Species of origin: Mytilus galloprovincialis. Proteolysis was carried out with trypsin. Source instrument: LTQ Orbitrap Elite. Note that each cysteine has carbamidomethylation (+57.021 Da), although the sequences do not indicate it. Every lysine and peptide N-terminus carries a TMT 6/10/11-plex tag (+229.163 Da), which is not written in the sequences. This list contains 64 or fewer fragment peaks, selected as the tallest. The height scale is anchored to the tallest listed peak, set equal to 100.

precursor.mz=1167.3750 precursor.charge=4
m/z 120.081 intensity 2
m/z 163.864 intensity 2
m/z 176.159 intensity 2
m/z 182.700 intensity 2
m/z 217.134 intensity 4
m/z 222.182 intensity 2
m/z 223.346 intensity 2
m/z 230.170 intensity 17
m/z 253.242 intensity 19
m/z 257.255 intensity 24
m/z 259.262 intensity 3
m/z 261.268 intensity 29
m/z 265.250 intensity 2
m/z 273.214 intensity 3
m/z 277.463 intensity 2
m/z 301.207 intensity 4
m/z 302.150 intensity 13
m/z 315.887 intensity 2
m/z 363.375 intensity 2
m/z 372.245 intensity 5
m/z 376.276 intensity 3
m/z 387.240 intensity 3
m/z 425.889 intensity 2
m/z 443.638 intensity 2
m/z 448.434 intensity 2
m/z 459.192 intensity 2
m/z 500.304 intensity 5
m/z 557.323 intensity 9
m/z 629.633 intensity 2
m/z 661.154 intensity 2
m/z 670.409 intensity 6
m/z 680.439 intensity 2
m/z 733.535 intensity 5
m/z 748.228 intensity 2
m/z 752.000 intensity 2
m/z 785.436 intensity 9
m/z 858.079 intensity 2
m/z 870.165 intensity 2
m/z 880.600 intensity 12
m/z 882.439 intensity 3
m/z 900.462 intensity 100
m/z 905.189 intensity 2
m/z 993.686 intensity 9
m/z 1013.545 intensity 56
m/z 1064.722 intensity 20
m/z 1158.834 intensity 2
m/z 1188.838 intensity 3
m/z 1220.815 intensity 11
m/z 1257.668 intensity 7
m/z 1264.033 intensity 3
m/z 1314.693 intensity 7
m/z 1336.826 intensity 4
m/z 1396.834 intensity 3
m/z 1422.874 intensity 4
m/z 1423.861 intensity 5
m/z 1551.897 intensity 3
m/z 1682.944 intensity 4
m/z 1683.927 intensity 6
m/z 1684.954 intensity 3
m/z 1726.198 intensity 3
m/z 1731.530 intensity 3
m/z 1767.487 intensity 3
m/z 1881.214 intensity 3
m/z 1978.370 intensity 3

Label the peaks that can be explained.
376.276 y1
733.535 y2
880.600 y3
993.686 y4
1064.722 y5
1220.815 y7
1422.874 y9
1682.944 y11
301.207 b1
372.245 b2
500.304 b3
557.323 b4
670.409 b5
785.436 b6
900.462 b7
1013.545 b8
1257.668 b10
1314.693 b11
273.214 a1
302.150 int PFG
120.081 F immonium
230.170 whole tag

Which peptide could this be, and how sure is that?
AAQGIDDIPFGITSNTDIFKEYEMESDGVALFKK
Match confidence: secure
Runners-up: nothing close

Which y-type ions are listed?
y1, y2, y3, y4, y5, y7, y9 and y11.